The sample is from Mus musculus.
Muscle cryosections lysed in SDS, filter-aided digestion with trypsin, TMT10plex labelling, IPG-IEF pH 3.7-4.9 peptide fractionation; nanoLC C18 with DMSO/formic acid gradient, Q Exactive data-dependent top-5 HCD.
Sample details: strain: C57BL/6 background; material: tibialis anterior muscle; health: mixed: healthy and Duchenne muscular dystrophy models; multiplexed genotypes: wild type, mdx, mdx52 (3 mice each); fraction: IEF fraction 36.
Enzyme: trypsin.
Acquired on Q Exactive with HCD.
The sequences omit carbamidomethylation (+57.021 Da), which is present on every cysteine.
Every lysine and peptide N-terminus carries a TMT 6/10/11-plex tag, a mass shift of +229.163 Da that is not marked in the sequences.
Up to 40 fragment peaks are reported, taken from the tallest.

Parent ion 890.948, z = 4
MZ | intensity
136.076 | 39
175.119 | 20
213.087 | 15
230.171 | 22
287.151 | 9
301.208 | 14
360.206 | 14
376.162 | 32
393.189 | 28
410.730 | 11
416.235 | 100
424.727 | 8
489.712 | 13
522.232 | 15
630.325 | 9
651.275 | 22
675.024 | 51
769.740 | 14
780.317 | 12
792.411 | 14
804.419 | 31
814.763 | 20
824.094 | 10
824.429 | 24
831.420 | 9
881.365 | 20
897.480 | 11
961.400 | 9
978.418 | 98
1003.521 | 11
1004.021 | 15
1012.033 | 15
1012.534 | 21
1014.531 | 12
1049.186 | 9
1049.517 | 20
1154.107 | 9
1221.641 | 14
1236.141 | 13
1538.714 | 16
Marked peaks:
m/z 416.24: b2
m/z 978.42: y7
m/z 675.02: b16³⁺
m/z 136.08: imm Y
m/z 376.16: y2-NH3
m/z 393.19: y2
m/z 824.43: b21³⁺ iso1
m/z 230.17: tag ion
m/z 651.28: y4
m/z 1012.53: b16²⁺ iso1
m/z 881.37: y6
m/z 175.12: y1
m/z 1049.52: y27³⁺ iso1
m/z 1538.71: y13
m/z 213.09: int(PD)
m/z 522.23: y3
m/z 1012.03: b16²⁺
m/z 1004.02: b16-NH3²⁺ iso1
m/z 792.41: b12-NH3²⁺
m/z 769.74: b20³⁺
m/z 301.21: b1
m/z 360.21: b4²⁺
m/z 489.71: y7²⁺
m/z 780.32: y5
m/z 1003.52: b16-NH3²⁺
m/z 897.48: b14-NH3²⁺
m/z 824.09: b21³⁺
m/z 831.42: b5-NH3
m/z 1154.11: b20²⁺
m/z 1049.19: y27³⁺
m/z 961.40: y7-NH3
m/z 424.73: b5²⁺
Possible peptides:
- ADFREPNAQVSRPIPDIGGGYIPTEEEW[Dioxidation]R | probable, 90%
Molecular formula: C154[13C]4H239N42[15N]O51
Calculated monoisotopic mass: 3559.7535 Da
Explained intensity: 86%
Backbone bonds with an ion: 14 of 28
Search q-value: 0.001
Protein: OCIA domain-containing protein 1 (Ociad1, Q9CRD0)
Residues: 5-33
Taxon: Mus musculus